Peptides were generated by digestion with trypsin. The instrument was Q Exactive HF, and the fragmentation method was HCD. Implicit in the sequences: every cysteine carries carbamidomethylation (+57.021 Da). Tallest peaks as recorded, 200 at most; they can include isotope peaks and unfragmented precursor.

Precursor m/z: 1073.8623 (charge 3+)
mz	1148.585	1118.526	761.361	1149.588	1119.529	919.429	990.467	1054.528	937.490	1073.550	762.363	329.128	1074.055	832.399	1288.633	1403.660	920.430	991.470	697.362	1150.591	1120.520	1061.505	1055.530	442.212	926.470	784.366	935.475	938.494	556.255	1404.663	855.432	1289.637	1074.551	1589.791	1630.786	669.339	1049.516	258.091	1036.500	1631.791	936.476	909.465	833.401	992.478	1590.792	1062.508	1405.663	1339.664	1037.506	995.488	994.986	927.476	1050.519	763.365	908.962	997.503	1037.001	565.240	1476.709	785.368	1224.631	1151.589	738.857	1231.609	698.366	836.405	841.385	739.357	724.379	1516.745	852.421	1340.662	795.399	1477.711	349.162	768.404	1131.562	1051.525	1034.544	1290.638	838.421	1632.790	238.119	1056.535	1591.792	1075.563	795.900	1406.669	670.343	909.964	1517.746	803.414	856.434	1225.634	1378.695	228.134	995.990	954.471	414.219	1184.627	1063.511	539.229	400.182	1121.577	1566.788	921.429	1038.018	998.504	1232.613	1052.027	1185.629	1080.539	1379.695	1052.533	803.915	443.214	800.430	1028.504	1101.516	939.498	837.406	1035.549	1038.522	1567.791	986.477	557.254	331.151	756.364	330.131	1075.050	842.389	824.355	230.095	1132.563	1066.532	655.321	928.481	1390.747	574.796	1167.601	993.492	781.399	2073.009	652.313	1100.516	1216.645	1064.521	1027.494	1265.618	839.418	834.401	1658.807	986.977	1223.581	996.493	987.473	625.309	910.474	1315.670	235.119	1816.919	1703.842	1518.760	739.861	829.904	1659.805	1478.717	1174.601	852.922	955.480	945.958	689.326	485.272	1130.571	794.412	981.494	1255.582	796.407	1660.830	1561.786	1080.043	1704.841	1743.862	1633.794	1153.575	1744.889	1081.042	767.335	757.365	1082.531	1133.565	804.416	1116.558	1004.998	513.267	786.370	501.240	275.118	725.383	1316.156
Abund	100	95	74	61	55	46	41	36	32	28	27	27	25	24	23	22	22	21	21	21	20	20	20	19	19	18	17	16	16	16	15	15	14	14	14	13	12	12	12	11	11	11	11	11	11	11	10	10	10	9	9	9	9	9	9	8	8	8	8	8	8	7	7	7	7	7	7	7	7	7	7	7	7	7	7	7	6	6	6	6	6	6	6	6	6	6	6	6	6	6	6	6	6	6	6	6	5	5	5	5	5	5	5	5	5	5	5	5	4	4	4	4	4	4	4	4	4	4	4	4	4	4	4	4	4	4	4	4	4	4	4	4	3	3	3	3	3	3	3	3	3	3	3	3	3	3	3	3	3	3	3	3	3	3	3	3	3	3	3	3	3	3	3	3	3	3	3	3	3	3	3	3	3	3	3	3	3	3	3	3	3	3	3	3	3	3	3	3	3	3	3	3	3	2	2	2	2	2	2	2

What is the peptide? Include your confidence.
NPHPNYLVGGVPCAINLDGIGAASAPVNM[Oxidation]ER, probability 0.99

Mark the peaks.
{"228.134": "IN internal", "230.095": "PC-CO internal", "235.119": "PH internal", "258.091": "PC internal", "329.128": "PCA internal", "330.131": "PCA internal iso1", "331.151": "b(3)-H2O", "349.162": "b(3)", "400.182": "NLDG internal", "442.212": "PCAI internal", "443.214": "PCAI internal iso1", "501.240": "y(4)-CH4SO", "556.255": "PCAIN internal", "557.254": "PCAIN internal iso1", "565.240": "y(4)", "574.796": "b(11)++", "669.339": "PCAINL internal", "670.343": "PCAINL internal iso1", "697.362": "y(6)-CH4SO", "698.366": "y(6)-CH4SO iso1", "738.857": "b(14)++", "739.357": "b(14)++ iso1", "739.861": "b(14)++ iso2", "761.361": "y(6)", "762.363": "y(6) iso1", "763.365": "y(6) iso2", "768.404": "y(7)-CH4SO", "795.399": "b(15)++", "795.900": "b(15)++ iso1", "796.407": "b(15)++ iso2", "832.399": "y(7)", "833.401": "y(7) iso1", "834.401": "y(7) iso2", "836.405": "b(7)", "837.406": "b(7) iso1", "852.421": "b(16)++", "852.922": "b(16)++ iso1", "855.432": "y(8)-CH4SO", "856.434": "y(8)-CH4SO iso1", "908.962": "b(17)++", "909.465": "b(17)++ iso1", "909.964": "b(17)++ iso2", "910.474": "b(17)++ iso3", "919.429": "y(8)", "920.430": "y(8) iso1", "921.429": "y(8) iso2", "926.470": "y(9)-CH4SO", "927.476": "y(9)-CH4SO iso1", "928.481": "y(9)-CH4SO iso2", "935.475": "b(8)", "936.476": "b(8) iso1", "986.477": "b(19)-NH3++", "986.977": "b(19)-NH3++ iso1", "987.473": "b(19)-NH3++ iso2", "990.467": "y(9)", "991.470": "y(9) iso1", "992.478": "y(9) iso2", "994.986": "b(19)++", "995.488": "b(19)++ iso1", "995.990": "b(19)++ iso2", "996.493": "b(19)++ iso3", "997.503": "y(10)-CH4SO", "998.504": "y(10)-CH4SO iso1", "1027.494": "y(20)-H2O++", "1036.500": "y(20)++", "1037.001": "y(20)++ iso1", "1037.506": "y(20)++ iso2", "1049.516": "b(10)", "1050.519": "b(10) iso1", "1051.525": "b(10) iso2", "1052.533": "prec-CH4SO+++", "1054.528": "y(11)-CH4SO", "1055.530": "y(11)-CH4SO iso1", "1056.535": "y(11)-CH4SO iso2", "1061.505": "y(10)", "1062.508": "y(10) iso1", "1063.511": "y(10) iso2", "1064.521": "y(10) iso3", "1080.043": "b(21)++", "1080.539": "b(21)++ iso1", "1081.042": "b(21)++ iso2", "1100.516": "y(11)-H2O", "1101.516": "y(11)-H2O iso1", "1118.526": "y(11)", "1119.529": "y(11) iso1", "1130.571": "b(11)-H2O", "1131.562": "b(11)-NH3", "1132.563": "b(11)-NH3 iso1", "1133.565": "b(11)-NH3 iso2", "1148.585": "b(11)", "1149.588": "b(11) iso1", "1150.591": "b(11) iso2", "1151.589": "b(11) iso3", "1224.631": "y(13)-CH4SO", "1225.634": "y(13)-CH4SO iso1", "1231.609": "y(12)", "1232.613": "y(12) iso1", "1288.633": "y(13)", "1289.637": "y(13) iso1", "1290.638": "y(13) iso2", "1339.664": "y(14)-CH4SO", "1340.662": "y(14)-CH4SO iso1", "1403.660": "y(14)", "1404.663": "y(14) iso1", "1405.663": "y(14) iso2", "1406.669": "y(14) iso3", "1476.709": "b(14)", "1477.711": "b(14) iso1", "1478.717": "b(14) iso2", "1516.745": "y(15)", "1517.746": "y(15) iso1", "1518.760": "y(15) iso2", "1561.786": "a(15)", "1566.788": "y(16)-CH4SO", "1567.791": "y(16)-CH4SO iso1", "1589.791": "b(15)", "1590.792": "b(15) iso1", "1591.792": "b(15) iso2", "1630.786": "y(16)", "1631.791": "y(16) iso1", "1632.790": "y(16) iso2", "1633.794": "y(16) iso3", "1703.842": "b(16)", "1704.841": "b(16) iso1", "1743.862": "y(17)", "1816.919": "b(17)"}

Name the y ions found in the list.
y4, y6, y7, y8, y9, y10, y11, y12, y13, y14, y15, y16, y17 and y20.